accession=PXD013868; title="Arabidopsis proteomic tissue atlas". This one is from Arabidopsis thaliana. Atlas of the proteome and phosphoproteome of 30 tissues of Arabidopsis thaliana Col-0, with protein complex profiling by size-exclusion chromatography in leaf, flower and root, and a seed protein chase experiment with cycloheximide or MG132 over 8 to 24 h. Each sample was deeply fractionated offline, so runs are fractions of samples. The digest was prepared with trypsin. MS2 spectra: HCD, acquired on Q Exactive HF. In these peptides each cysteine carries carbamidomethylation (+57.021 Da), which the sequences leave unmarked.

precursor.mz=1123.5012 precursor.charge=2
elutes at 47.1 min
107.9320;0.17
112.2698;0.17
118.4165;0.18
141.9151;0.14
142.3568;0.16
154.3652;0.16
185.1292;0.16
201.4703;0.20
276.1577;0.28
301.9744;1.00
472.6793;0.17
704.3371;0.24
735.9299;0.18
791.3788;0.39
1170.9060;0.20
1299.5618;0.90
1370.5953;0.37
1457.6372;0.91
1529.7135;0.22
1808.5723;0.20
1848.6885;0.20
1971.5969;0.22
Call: IATETDSASAGSSNYSGEEIEK
Probability: 0.90
Modifications: none
Calculated monoisotopic mass: 2244.9870 Da
Precursor error: +0.4 ppm
Share of listed intensity explained: 48%
Stretches of unproven order: I1-A2, T3-A8, G11-Y15, G17-I20, E21-K22
Assignments: y14 (1457.6372), y12 (1299.5618), y7 (791.3788), y13 (1370.5953), y2 (276.1577), y6 (704.3371), b2 (185.1292)